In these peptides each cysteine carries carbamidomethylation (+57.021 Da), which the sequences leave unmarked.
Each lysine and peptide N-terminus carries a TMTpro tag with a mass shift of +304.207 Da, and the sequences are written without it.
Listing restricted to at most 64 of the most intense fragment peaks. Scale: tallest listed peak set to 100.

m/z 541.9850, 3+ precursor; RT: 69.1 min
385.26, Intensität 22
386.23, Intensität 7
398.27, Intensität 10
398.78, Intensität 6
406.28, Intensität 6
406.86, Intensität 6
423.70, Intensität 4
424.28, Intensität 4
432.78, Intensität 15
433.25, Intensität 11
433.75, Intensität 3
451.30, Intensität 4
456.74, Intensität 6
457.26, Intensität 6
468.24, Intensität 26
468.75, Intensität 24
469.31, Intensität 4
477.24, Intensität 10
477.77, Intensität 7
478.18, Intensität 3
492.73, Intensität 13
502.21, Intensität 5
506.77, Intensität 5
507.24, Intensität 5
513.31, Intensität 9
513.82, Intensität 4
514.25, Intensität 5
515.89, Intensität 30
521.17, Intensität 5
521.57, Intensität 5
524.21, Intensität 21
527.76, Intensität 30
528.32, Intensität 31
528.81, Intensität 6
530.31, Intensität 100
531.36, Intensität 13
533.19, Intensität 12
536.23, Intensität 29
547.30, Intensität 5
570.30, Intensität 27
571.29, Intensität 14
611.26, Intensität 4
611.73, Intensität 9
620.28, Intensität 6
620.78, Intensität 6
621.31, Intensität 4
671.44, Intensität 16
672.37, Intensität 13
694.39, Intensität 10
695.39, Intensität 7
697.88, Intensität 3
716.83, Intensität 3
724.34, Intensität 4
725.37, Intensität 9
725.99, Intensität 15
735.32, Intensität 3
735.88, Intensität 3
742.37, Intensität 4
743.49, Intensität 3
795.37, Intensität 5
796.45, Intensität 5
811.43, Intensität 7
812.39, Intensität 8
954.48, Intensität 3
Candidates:
- LLYTSATGQPIR	almost certain, 99%
Calculated monoisotopic mass: 1622.9316 Da; Precursor mass error: +0.9 ppm; Source protein: Phage integrase family protein (KY5_2584, A0A291Q7M3); Protein positions: 306-317; Protein's organism: Streptomyces formicae; Order not shown by the fragments: L1-Y3, P10-R12
Peak annotations: 385.26 (y3), 513.31 (y4), 570.30 (y5), 671.44 (y6), 742.37 (y7), 694.39 (b3), 398.27 (b4++), 477.24 (b6++), 527.76 (b7++), 468.24 (b6-H2O++), 725.37 (b11++ or y7-NH3), 536.23 (precursor-H2O+++), 386.23 (y3 iso1)

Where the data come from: The sample is from Streptomyces formicae. The sample: material: whole-cell biomass; medium: SFM agar; time: 5 days growth. Peptides were produced with trypsin as the protease. The peptide ions were fragmented by CID; the mass spectrometer was Orbitrap Eclipse. Fragment tolerance: 0.5 m/z.